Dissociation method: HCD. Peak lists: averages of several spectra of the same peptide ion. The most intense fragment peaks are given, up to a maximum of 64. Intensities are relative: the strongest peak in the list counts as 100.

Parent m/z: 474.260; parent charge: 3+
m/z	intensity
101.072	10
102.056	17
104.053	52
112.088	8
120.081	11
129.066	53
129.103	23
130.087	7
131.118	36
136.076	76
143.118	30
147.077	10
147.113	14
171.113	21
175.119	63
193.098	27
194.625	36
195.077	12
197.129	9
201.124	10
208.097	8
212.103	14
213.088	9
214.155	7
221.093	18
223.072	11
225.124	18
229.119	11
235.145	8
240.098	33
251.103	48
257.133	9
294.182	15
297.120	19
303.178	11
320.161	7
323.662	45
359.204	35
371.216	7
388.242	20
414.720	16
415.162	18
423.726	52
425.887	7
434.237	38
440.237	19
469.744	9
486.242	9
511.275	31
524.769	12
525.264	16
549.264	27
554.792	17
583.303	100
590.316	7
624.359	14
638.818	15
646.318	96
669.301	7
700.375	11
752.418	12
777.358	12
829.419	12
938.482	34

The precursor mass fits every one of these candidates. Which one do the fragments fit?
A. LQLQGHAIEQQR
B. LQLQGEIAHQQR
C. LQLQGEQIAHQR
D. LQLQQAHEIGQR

Answer: C

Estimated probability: 99%
Explained peaks:
101.072	immonium Q
102.056	immonium E
112.088	immonium R-17
175.119	y1
214.155	a2
225.124	b2-17
303.178	y2
440.237	y3
469.744	y8^2
511.275	y4
524.769	y9-18^2
525.264	y9-17^2
590.316	y10^2
624.359	y5
752.418	y6
938.482	y8